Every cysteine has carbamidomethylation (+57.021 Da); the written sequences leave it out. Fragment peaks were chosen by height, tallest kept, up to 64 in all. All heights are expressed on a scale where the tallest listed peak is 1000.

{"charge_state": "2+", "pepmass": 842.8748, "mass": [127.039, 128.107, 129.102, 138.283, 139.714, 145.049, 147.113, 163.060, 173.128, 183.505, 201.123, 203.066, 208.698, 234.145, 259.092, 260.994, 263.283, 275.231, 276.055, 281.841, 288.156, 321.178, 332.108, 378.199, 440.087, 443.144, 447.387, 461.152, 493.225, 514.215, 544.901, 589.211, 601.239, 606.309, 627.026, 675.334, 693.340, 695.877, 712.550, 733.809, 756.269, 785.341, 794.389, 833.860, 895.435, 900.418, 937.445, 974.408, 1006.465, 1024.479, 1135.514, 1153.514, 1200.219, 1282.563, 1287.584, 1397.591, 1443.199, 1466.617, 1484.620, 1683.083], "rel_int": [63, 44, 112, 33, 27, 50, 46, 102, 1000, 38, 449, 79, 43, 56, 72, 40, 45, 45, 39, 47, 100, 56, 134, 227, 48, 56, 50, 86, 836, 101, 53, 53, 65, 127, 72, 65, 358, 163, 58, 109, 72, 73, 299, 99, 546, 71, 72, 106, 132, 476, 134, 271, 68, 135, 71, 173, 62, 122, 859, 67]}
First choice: TVSDEEETTSLN[Deamidated]GSSK
Certainty: firm, 99%
Competing matches: -
Modifications: deamidation on N12 | Formula: C66H109N17O34 | Calculated monoisotopic mass: 1683.7323 Da | Precursor error: +1.6 ppm | Matched intensity: 79% | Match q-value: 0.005 | Source protein: Uncharacterized protein (CPAR2_500170, G8BH67) | Protein's organism: Candida parapsilosis | Residues whose order the peaks leave open: T1-V2
Annotation: 147.113 -> y1; 234.145 -> y2; 321.178 -> y3; 378.199 -> y4; 493.225 -> y5; 606.309 -> y6; 693.340 -> y7; 794.389 -> y8; 895.435 -> y9; 1024.479 -> y10; 1153.514 -> y11; 1282.563 -> y12; 1397.591 -> y13; 1484.620 -> y14; 201.123 -> b2; 288.156 -> b3; 129.102 -> y1-H2O; 675.334 -> y7-H2O; 1006.465 -> y10-H2O; 1135.514 -> y11-H2O; 1466.617 -> y14-H2O; 733.809 -> y14-H2O^2; 514.215 -> b5-H2O; 173.128 -> a2; 833.860 -> precursor-H2O^2; 203.066 -> internal-SD; 259.092 -> internal-EE; 332.108 -> internal-SDE; 461.152 -> internal-SDEE

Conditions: The analysed material came from Lodderomyces parapsilosis CDC317. Recorded for this sample: strain: CDC 317 (ATCC MYA-4646); material: biofilm-derived extracellular vesicles; medium: RPMI 1640; time: 48 h biofilm; setting: biofilm in roller bottles, 37 °C. Proteolytic enzyme: trypsin. Acquired on Q Exactive.